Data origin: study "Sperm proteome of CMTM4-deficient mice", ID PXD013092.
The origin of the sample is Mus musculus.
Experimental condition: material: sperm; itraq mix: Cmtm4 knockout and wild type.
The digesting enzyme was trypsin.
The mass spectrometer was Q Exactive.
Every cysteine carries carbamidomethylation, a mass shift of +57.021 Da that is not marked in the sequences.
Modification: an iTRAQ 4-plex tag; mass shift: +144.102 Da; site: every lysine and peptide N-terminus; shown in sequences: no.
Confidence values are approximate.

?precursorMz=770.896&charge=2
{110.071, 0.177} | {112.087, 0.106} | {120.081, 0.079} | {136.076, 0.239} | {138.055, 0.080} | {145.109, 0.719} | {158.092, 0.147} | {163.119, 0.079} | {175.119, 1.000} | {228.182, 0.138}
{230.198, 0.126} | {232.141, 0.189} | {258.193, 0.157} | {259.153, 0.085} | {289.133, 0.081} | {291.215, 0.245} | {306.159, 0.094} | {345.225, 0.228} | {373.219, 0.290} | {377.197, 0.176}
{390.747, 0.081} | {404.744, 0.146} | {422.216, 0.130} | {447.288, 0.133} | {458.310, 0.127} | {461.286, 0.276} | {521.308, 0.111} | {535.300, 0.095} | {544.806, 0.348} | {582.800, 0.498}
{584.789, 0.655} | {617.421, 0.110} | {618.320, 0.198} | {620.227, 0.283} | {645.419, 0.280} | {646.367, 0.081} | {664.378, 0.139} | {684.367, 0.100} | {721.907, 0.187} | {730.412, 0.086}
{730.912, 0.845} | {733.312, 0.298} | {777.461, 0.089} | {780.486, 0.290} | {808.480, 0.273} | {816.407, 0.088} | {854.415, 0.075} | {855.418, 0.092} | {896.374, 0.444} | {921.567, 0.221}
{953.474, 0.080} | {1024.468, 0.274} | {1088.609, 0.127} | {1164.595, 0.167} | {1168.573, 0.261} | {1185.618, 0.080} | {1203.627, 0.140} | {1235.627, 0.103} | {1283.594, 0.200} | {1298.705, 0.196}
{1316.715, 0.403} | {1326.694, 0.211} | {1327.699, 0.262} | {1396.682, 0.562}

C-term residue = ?
It is arginine (R).

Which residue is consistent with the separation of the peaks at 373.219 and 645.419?
The observed gap, 272.200, agrees with the residue mass of lysine (K) with an iTRAQ 4-plex tag, 272.197.

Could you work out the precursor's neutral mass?
Subtract 1.00728 from the m/z and multiply the result by 2: 1539.777 Da.

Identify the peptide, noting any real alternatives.
IDKYLY[+79.9663]AMR
Reliability: confident, 99%

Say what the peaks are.
y1 at 175.119, y2 at 306.159, y3 at 377.197, y4 at 620.227, y5 at 733.312, y6 at 896.374, y7 at 1168.573, y7^2 at 584.789, y8 at 1283.594, b1 at 258.193, b2 at 373.219, b3 at 645.419, b4 at 808.480, b4^2 at 404.744, b5 at 921.567, b5^2 at 461.286, b6 at 1164.595, b6^2 at 582.800, b7 at 1235.627, b7^2 at 618.320, y1-NH3 at 158.092, y2-NH3 at 289.133, a1 at 230.198, a2 at 345.225, a3 at 617.421, a4 at 780.486, p-H3PO4^2 at 721.907, int(DKYL) at 664.378, immonium R-NH3 at 112.087, immonium Y at 136.076, tag ion at 145.109

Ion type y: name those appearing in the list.
y1, y2, y3, y4, y5, y6, y7 and y8.

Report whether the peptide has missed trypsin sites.
It contains 1, located after K3.

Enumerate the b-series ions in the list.
b1, b2, b3, b4, b5, b6 and b7.